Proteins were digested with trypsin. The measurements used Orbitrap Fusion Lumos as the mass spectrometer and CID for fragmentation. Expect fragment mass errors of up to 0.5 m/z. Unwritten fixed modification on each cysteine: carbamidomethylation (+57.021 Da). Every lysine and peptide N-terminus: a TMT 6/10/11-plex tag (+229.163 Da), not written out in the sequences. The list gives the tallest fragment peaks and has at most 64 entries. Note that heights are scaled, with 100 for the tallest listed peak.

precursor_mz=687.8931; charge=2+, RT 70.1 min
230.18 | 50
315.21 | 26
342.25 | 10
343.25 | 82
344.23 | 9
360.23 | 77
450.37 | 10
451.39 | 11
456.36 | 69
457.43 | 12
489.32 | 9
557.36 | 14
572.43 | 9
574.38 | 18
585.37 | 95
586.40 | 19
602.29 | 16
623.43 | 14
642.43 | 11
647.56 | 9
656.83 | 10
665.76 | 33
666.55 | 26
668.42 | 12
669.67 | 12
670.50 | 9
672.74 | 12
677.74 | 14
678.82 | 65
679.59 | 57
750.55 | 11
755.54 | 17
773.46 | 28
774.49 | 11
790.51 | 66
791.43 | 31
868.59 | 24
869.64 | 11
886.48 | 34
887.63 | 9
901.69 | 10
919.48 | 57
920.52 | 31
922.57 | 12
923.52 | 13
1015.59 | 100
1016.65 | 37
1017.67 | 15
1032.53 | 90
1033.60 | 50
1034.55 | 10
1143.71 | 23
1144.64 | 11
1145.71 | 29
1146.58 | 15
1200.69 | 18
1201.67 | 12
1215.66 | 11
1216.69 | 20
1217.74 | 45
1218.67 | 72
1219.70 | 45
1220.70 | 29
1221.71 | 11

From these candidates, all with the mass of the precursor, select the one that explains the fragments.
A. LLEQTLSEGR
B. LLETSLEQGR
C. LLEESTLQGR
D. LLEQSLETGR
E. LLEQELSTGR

LLETSLEQGR, candidate B. A count of matched b and y ions gives 8 for A, 14 for B, 11 for C, 8 for D and 8 for E.

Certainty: very high, 99%
Ion assignments:
315.21 a1
342.25 y3-H2O
343.25 b1
360.23 y3
456.36 b2
457.43 b2 isotope
489.32 y4
557.36 a3
585.37 b3
586.40 b3 isotope
602.29 y5
668.42 b4-H2O
678.82 precursor-H2O++
755.54 b5-H2O
773.46 b5
774.49 b5 isotope
790.51 y7
791.43 y7 isotope
868.59 b6-H2O
869.64 b6-H2O isotope
886.48 b6
887.63 b6 isotope
919.48 y8
920.52 y8 isotope
1015.59 b7
1016.65 b7 isotope
1032.53 y9
1033.60 y9 isotope
1143.71 b8
1144.64 b8 isotope
1200.69 b9
1201.67 b9 isotope